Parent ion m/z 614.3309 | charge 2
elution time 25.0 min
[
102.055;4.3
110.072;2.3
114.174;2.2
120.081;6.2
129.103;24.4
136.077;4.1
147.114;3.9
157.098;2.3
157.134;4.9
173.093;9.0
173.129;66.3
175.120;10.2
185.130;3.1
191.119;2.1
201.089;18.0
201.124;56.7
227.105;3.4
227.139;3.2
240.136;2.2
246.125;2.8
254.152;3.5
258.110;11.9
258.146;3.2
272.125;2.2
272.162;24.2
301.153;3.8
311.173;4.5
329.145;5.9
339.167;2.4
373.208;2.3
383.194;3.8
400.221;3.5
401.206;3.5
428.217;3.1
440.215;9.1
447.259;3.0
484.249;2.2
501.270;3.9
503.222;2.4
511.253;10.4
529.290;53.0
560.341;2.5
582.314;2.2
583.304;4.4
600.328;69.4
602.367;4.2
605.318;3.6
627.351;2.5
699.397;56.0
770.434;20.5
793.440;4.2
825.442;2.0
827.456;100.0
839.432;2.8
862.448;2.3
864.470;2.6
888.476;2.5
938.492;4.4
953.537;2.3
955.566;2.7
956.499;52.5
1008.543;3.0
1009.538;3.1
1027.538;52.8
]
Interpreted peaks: y8 at 827.46, y5 at 600.33, a2 at 173.13, b2 at 201.12, y6 at 699.40, y4 at 529.29, y10 at 1027.54, y9 at 956.50, b3 at 272.16, y7 at 770.43, AE internal at 201.09, AEG internal at 258.11, b6-H2O at 511.25, y1 at 175.12, b5-H2O at 440.22, AE-CO internal at 173.09, AEGA internal at 329.15, LA-CO internal at 157.13, y9-H2O at 938.49, y5-NH3 at 583.30, imm. E at 102.06, b4-H2O at 383.19, b3-H2O at 254.15, b4 at 401.21, LA internal at 185.13, a4 at 373.21
ID: SLAEGAVAPWAR
P(correct): 99%
Modified residues: none
Mass error: +5.3 ppm
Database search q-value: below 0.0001
Protein's organism: Acididesulfobacillus acetoxydans
Neutral mass: 1226.647 Da
Order not fixed by the main ion series: S1-L2, P9-A11

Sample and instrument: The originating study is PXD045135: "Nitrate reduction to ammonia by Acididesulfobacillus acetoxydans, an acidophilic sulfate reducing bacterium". The biological material was derived from Acididesulfobacillus acetoxydans. Digestion of the proteins employed trypsin. Tandem mass spectra were obtained on Orbitrap Exploris 480 by means of HCD fragmentation.